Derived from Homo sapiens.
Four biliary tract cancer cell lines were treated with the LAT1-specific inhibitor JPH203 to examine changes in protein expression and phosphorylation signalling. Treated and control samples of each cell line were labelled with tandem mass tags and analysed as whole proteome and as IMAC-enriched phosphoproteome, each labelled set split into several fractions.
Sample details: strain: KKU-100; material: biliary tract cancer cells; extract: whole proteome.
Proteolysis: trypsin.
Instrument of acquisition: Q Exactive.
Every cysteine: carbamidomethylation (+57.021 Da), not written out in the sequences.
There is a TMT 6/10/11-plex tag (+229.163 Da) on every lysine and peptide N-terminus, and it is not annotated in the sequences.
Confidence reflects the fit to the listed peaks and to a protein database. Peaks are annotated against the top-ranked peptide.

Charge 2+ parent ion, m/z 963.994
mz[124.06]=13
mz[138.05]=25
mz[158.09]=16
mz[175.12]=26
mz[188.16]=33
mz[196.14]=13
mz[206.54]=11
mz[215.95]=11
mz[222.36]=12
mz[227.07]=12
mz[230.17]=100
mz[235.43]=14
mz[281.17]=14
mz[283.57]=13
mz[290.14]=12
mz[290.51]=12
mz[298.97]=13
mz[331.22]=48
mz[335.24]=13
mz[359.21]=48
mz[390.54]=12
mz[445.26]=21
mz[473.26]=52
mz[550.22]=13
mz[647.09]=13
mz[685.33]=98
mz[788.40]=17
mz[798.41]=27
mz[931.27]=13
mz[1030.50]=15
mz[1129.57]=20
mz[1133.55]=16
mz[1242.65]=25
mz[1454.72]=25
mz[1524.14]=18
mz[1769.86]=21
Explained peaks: {"230.17": "intact tag", "685.33": "b4", "473.26": "b2", "359.21": "b1", "331.22": "a1", "798.41": "b5", "175.12": "y1", "1242.65": "y11", "1454.72": "y13", "445.26": "y4", "1129.57": "y10", "788.40": "y7", "158.09": "y1-NH3", "1030.50": "y9"}
Best candidate: ENPDIVNQSQQAQAR
Chance of being right: 99%
Modifications: only the fixed ones
Matched intensity: 62%
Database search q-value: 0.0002
Protein: E3 ubiquitin-protein ligase ARIH2 (ARIH2, O95376)
Position in protein: 345-359
Order taken from the database: P3-D4, N7-Q8, S9-Q11, A12-A14